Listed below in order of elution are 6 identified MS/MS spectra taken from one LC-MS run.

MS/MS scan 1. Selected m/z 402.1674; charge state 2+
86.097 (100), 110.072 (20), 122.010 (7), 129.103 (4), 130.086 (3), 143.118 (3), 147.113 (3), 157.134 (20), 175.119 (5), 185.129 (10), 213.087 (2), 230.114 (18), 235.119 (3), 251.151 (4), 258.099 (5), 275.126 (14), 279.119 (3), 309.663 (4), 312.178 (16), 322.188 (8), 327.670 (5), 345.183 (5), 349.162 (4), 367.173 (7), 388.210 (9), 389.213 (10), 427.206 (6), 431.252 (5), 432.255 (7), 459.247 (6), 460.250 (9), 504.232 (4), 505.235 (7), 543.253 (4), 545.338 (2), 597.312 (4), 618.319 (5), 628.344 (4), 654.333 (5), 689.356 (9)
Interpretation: C[+45.9877]GGIDHR (strong)
Ions assigned: 86.097 -> Imm-L/I; 110.072 -> Imm-H; 122.010 -> a1; 175.119 -> y1; 312.178 -> y2; 327.670 -> y6(2+); 427.206 -> y3; 597.312 -> y5; 654.333 -> y6

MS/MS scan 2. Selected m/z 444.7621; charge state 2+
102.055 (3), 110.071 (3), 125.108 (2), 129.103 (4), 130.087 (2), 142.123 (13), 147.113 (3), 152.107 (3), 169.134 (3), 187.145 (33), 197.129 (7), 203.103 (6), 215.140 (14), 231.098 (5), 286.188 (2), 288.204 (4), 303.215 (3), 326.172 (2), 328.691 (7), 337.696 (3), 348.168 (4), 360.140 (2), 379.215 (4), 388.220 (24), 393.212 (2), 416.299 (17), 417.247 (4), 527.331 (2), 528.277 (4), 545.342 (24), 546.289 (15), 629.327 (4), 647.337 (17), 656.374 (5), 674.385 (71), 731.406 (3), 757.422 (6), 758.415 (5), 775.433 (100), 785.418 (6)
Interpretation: ITEELRK (strong)
Theoretical neutral mass: 887.5076 Da
Intensity explained: 80%
Ions assigned: 102.055 -> Imm-E; 129.103 -> y1-H2O; 130.087 -> y1-NH3; 147.113 -> y1; 187.145 -> a2; 197.129 -> b2-H2O; 203.103 -> TE-CO internal; 215.140 -> b2; 231.098 -> TE internal; 286.188 -> y2-NH3; 303.215 -> y2; 326.172 -> b3-H2O; 328.691 -> y5-H2O(2+); 337.696 -> y5(2+); 360.140 -> TEE internal; 379.215 -> y6-H2O(2+); 388.220 -> y6(2+); 416.299 -> y3; 527.331 -> y4-H2O; 528.277 -> EELR internal; 545.342 -> y4; 656.374 -> y5-H2O; 674.385 -> y5; 757.422 -> y6-H2O; 775.433 -> y6

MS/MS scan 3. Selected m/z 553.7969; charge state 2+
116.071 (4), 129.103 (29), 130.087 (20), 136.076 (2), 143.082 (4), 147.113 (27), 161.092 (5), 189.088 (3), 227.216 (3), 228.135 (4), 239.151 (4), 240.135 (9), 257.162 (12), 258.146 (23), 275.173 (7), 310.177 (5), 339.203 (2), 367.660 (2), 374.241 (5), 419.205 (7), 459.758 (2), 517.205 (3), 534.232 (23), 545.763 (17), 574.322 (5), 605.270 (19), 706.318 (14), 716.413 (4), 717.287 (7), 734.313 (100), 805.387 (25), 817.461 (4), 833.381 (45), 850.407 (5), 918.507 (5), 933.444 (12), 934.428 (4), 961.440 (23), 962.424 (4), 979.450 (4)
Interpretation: STTTGHLVYK (very strong)
Theoretical neutral mass: 1105.5768 Da
Intensity explained: 22%
Ions assigned: 129.103 -> y1-H2O; 130.087 -> y1-NH3; 136.076 -> Imm-Y; 147.113 -> y1; 161.092 -> a2; 189.088 -> b2; 310.177 -> y2; 459.758 -> y8(2+); 716.413 -> y6; 817.461 -> y7; 918.507 -> y8
Probable co-eluting peptide: RFDDAEVQK (2+, m/z 554.28): 275.173 -> y2; 374.241 -> y3; 419.205 -> b3; 534.232 -> b4; 574.322 -> y5; 605.270 -> b5; 734.313 -> b6; 833.381 -> b7; 961.440 -> b8

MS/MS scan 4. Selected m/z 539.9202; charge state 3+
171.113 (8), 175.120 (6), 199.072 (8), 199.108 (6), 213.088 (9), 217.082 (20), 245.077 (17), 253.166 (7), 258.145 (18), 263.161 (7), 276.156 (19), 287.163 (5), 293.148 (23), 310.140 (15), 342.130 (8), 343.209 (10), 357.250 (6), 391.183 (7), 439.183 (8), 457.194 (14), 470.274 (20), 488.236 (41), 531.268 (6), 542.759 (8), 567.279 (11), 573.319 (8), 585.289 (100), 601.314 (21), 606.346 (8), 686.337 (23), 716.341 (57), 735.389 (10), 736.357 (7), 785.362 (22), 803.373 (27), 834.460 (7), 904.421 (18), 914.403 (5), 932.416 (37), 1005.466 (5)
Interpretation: LREAMDSETPPDEK (very strong)
Theoretical neutral mass: 1616.7352 Da
Intensity explained: 85%
Ions assigned: 171.113 -> TP-CO internal; 199.072 -> SE-H2O internal; 199.108 -> TP internal; 213.088 -> PD internal; 217.082 -> SE internal; 245.077 -> DE internal; 253.166 -> b2-NH3; 258.145 -> y2-H2O; 276.156 -> y2; 293.148 -> y5(2+); 310.140 -> PPD internal; 342.130 -> PDE internal; 391.183 -> y3; 439.183 -> PPDE internal; 470.274 -> b4; 488.236 -> y4; 567.279 -> y5-H2O; 573.319 -> a5; 585.289 -> y5; 601.314 -> b5; 686.337 -> y6; 716.341 -> b6; 785.362 -> b7-H2O; 803.373 -> b7; 904.421 -> a8; 914.403 -> b8-H2O; 932.416 -> b8

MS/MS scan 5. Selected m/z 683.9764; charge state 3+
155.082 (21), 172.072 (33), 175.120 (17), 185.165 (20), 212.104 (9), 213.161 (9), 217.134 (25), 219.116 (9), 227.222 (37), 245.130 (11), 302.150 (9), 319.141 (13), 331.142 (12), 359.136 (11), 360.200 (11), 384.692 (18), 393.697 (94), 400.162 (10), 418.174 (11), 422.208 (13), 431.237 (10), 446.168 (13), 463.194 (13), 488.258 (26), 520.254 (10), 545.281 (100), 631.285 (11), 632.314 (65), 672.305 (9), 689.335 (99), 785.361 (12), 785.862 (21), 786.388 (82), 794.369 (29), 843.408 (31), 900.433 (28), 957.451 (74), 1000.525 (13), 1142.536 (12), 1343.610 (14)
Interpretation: GNFGSPFGGSGQGGGPGSGGANAR (very strong)
Theoretical neutral mass: 2048.9049 Da
Intensity explained: 87%
Ions assigned: 155.082 -> GP internal; 172.072 -> b2; 175.120 -> y1; 212.104 -> GGP internal; 217.134 -> PF-CO internal; 245.130 -> PF internal; 302.150 -> PFG internal; 319.141 -> b3; 359.136 -> b4-NH3; 360.200 -> y3; 384.692 -> y9-H2O(2+); 393.697 -> y9(2+); 422.208 -> y10(2+); 431.237 -> y4; 446.168 -> b5-NH3; 463.194 -> b5; 488.258 -> y5; 545.281 -> y6; 632.314 -> y7; 672.305 -> y17(2+); 689.335 -> y8; 785.361 -> y19-H2O(2+); 785.862 -> y19-NH3(2+); 786.388 -> y9; 794.369 -> y19(2+); 843.408 -> y10; 900.433 -> y11; 957.451 -> y12; 1142.536 -> y14; 1343.610 -> y17

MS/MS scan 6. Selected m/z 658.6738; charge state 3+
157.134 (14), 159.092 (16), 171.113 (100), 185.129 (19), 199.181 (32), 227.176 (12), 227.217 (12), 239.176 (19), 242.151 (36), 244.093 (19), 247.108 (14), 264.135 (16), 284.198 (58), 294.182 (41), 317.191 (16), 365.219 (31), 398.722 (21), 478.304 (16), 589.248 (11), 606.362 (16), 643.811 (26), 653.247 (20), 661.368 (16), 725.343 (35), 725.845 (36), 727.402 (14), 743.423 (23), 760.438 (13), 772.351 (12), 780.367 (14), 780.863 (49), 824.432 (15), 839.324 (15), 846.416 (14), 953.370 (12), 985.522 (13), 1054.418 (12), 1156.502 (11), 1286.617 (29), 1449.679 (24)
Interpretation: VALLQYGDENQHQLAFK (very strong)
Theoretical neutral mass: 1973.0007 Da
Intensity explained: 70%
Ions assigned: 157.134 -> AL-CO internal; 171.113 -> b2; 185.129 -> AL internal; 199.181 -> LL-CO internal; 227.176 -> LL internal; 242.151 -> LQ internal; 244.093 -> EN internal; 284.198 -> b3; 294.182 -> y2; 365.219 -> y3; 478.304 -> y4; 606.362 -> y5; 643.811 -> y11(2+); 725.343 -> y12(2+); 725.845 -> y12(2+) 13C; 743.423 -> y6; 780.367 -> y13-H2O(2+); 780.863 -> y13-NH3(2+); 985.522 -> y8; 1286.617 -> y11; 1449.679 -> y12
Probable co-eluting peptide: YPIEHGIITNWDDM(ox)EK (3+, m/z 659.64): 653.247 -> y5; 839.324 -> y6; 953.370 -> y7; 1054.418 -> y8

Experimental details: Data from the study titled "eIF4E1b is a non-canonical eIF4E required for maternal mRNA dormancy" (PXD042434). The sample comes from Danio rerio. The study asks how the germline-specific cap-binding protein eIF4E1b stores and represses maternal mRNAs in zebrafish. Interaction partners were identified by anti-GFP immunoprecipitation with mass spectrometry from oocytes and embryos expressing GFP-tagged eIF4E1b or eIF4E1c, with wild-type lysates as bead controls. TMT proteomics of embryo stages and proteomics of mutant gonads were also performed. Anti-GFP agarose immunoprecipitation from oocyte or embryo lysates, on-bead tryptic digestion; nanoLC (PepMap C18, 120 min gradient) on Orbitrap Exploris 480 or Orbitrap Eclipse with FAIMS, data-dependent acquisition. The proteins were cleaved with trypsin. Fragmented using HCD.